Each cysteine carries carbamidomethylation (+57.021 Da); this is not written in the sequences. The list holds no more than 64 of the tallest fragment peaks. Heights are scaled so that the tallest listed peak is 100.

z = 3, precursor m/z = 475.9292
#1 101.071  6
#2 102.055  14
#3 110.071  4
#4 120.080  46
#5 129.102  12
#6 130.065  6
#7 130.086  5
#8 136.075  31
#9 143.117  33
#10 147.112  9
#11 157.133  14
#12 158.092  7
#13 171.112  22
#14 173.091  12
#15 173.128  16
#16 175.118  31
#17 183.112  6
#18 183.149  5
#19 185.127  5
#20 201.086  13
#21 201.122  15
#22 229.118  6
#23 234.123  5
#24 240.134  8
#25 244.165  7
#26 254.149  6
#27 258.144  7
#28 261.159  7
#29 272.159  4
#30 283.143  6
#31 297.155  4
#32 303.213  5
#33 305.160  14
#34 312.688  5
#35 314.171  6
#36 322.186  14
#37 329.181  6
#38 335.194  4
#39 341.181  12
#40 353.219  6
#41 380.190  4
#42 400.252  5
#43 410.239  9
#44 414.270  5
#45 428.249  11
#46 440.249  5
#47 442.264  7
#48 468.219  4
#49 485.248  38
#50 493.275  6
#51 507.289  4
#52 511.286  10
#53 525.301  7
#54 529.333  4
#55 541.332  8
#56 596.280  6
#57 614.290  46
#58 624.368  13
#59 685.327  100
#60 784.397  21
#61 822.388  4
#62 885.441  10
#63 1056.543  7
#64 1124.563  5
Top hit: VALSGLTVAEYFR 0.98
PTMs: none
Elemental formula: C66H104N16O19
Mass error: -0.4 ppm
Backbone bonds with an ion: 9 of 12
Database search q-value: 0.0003
From protein: ATP synthase subunit beta (LOC116305101, A0A6P8IV21)
Residues the ladder does not order: V1-A2, L3-G5
Labelled peaks: y5 = 685.327, F immonium = 120.080, y4 = 614.290, y3 = 485.248, a2 = 143.117, Y immonium = 136.075, y1 = 175.118, b2 = 171.112, y6 = 784.397, int. LS-CO = 173.128, int. LS = 201.122, int. AL-CO = 157.133, E immonium = 102.055, y2 = 322.186, y2-NH3 = 305.160, b7-H2O = 624.368, int. AE = 201.086, int. AE-CO = 173.091, b5 = 428.249, y7 = 885.441, b5-H2O = 410.239, int. LSG-H2O = 240.134, b6 = 541.332, y1-NH3 = 158.092, int. LSG = 258.144, int. ALSG = 329.181, int. LS-H2O = 183.112, int. ALS-H2O = 254.149, y4-H2O = 596.280, b4-H2O = 353.219, int. AL = 185.127, y10-H2O = 1124.563, a5 = 400.252, int. ALS = 272.159, y3-NH3 = 468.219

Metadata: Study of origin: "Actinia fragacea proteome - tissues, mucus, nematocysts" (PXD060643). The sample material stems from Actinia fragacea. Sample details: material: nematocysts; extract: SDT buffer protein extract, trypsin digest. Digest: trypsin. Spectrometer: Q Exactive HF.